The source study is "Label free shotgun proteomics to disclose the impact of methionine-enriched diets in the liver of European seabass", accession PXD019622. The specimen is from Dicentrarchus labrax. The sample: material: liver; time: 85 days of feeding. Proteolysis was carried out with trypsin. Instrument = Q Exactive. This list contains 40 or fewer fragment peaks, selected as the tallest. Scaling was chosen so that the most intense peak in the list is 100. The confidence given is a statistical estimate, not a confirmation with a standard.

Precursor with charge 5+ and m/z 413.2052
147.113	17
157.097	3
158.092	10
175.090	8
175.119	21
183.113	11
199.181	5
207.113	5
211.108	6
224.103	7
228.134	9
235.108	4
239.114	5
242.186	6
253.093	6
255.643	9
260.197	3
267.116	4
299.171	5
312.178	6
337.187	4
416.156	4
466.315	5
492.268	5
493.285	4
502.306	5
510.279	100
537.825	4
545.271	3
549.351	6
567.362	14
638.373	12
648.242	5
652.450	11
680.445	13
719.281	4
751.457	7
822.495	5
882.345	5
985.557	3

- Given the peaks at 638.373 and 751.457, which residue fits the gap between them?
  Observed 113.084, residue mass 113.084, matched to leucine or isoleucine (L/I).

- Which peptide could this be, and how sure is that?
  LNAMYDHTMYALKPTHR
Estimated probability: 99%
Alternatives: none close

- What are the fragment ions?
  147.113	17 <unknown>
157.097	3 <unknown>
158.092	10 <y1-17>
175.090	8 <unknown>
175.119	21 <y1>
183.113	11 <unknown>
199.181	5 <unknown>
207.113	5 <internal YA-28>
211.108	6 <b2-17>
224.103	7 <unknown>
228.134	9 <b2>
235.108	4 <internal YA>
239.114	5 <internal HT>
242.186	6 <internal LK>
253.093	6 <internal DH>
255.643	9 <y4(2+)>
260.197	3 <unknown>
267.116	4 <unknown>
299.171	5 <b3>
312.178	6 <y2>
337.187	4 <unknown>
416.156	4 <internal YDH>
466.315	5 <unknown>
492.268	5 <y4-18>
493.285	4 <y8(2+)>
502.306	5 <unknown>
510.279	100 <y4>
537.825	4 <unknown>
545.271	3 <unknown>
549.351	6 <unknown>
567.362	14 <unknown>
638.373	12 <y5>
648.242	5 <unknown>
652.450	11 <unknown>
680.445	13 <unknown>
719.281	4 <unknown>
751.457	7 <y6>
822.495	5 <y7>
882.345	5 <unknown>
985.557	3 <y8>

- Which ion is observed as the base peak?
  That peak, m/z 510.279, is y4: the last 4 residues (PTHR), charge 1+.

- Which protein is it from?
  Flavin-containing monooxygenase (LOC127350568, A0A8C4DID8), residues 261 to 277.

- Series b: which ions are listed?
  b2 and b3.

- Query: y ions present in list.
  y1, y2, y4, y5, y6, y7 and y8.